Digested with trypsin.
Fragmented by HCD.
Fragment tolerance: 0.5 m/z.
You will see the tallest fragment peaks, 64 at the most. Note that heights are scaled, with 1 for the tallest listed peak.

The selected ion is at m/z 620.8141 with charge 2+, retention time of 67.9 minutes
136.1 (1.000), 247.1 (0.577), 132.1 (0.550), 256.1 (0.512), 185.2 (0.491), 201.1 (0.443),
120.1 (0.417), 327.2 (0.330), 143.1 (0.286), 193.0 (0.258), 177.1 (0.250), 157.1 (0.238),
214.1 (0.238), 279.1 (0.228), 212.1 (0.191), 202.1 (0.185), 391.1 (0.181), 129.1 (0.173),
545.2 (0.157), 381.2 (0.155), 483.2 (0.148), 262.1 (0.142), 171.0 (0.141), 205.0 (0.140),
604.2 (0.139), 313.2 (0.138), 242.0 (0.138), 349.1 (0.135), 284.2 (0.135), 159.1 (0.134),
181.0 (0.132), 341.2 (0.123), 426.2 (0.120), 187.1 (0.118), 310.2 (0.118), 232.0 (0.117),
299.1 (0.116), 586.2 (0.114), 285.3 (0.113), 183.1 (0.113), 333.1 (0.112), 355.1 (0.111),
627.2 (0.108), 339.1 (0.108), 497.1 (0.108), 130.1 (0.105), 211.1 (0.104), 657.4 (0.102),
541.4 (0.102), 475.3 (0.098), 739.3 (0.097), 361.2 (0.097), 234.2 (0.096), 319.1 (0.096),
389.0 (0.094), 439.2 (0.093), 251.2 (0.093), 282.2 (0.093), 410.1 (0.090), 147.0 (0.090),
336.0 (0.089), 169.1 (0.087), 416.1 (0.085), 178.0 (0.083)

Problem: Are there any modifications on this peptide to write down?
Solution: Negative.

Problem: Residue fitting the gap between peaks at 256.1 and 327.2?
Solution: The distance between the peaks is 71.1, which fits the residue mass of alanine (A), 71.0.

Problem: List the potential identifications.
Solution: LAAAVSNFGYDL [0.99]

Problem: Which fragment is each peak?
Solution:
  132.1 y1
  247.1 y2
  410.1 y3
  185.2 b2
  256.1 b3
  327.2 b4
  426.2 b5
  157.1 a2
  120.1 imm. F
  136.1 imm. Y